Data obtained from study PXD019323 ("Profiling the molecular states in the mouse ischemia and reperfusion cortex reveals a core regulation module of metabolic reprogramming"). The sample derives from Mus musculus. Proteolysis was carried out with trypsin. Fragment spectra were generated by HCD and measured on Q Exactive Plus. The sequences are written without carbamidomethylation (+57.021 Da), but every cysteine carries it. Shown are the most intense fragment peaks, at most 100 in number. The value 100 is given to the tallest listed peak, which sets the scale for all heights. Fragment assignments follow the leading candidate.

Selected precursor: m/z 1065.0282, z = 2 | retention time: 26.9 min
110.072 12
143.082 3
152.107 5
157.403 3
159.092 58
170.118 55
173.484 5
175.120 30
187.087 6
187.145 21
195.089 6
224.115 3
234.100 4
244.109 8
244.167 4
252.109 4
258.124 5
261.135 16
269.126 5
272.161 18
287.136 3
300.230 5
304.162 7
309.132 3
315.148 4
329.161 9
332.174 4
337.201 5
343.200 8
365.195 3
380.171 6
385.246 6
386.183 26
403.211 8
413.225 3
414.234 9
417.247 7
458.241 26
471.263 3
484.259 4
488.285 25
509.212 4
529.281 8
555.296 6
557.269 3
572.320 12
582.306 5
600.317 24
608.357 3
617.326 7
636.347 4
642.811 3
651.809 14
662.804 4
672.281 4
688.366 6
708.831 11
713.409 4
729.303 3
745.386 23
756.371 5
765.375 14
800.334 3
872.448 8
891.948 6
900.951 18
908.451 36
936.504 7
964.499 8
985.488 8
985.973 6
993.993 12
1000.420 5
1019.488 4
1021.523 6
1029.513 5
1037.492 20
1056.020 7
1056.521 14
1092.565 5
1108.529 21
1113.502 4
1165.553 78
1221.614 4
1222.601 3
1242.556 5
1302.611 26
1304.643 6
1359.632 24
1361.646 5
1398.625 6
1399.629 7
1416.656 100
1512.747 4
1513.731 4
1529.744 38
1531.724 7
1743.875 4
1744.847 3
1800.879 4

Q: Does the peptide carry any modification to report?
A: Yes. To be listed: hydroxyisobutyrylation on K5.

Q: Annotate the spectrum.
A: 175.120 (y1 +R), 304.162 (y2 +E), 417.247 (y3 +L), 488.285 (y4 +A), 617.326 (y5 +E), 688.366 (y6 +A), 745.386 (y7 +G), 908.451 (y8 +Y), 1037.492 (y9 +E), 1108.529 (y10 +A), 1165.553 (y11 +G), 1302.611 (y12 +H), 651.809 (y12^2), 1359.632 (y13 +G), 1416.656 (y14 +G), 708.831 (y14^2), 1529.744 (y15 +I), 765.375 (y15^2), 1743.875 (y16 +K(hib)), 872.448 (y16^2), 1800.879 (y17 +G), 900.951 (y17^2), 993.993 (y18^2 +W), 1029.513 (y19^2 +A), 143.082 (b2 +AA), 329.161 (b3 +W), 386.183 (b4 +G), 600.317 (b5 +K(hib)), 964.499 (b9), 1021.523 (b10 +G), 1092.565 (b11 +A), 1221.614 (b12 +E), 287.136 (y2-NH3), 1019.488 (y9-H2O), 642.811 (y12-H2O^2), 1399.629 (y14-NH3), 756.371 (y15-H2O^2), 891.948 (y17-H2O^2), 582.306 (b5-H2O), 572.320 (a5), 936.504 (a9), 1056.020 (prec-H2O^2), 1056.521 (prec-NH3^2), 195.089 (internal GH), 244.109 (internal WG), 244.167 (internal GK(hib)-CO), 252.109 (internal GGH), 258.124 (internal AW), 272.161 (internal GK(hib)), 309.132 (internal GGHG), 315.148 (internal AWG), 365.195 (internal IGGH), 385.246 (internal GK(hib)I), 458.241 (internal WGK(hib)), 529.281 (internal AWGK(hib)), 110.072 (Imm-H), 159.092 (Imm-W)

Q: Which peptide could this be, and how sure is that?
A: {"AAWGK(hib)IGGHGAEYGAEALER": 0.90}

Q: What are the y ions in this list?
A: y1, y2, y3, y4, y5, y6, y7, y8, y9, y10, y11, y12, y13, y14, y15, y16, y17, y18 and y19.

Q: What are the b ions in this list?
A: b2, b3, b4, b5, b9, b10, b11 and b12.

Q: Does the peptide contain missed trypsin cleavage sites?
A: No, none.

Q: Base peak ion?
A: The ion observed at m/z 1416.656 is y14. It represents the last 14 residues (GGHGAEYGAEALER), charge 1+.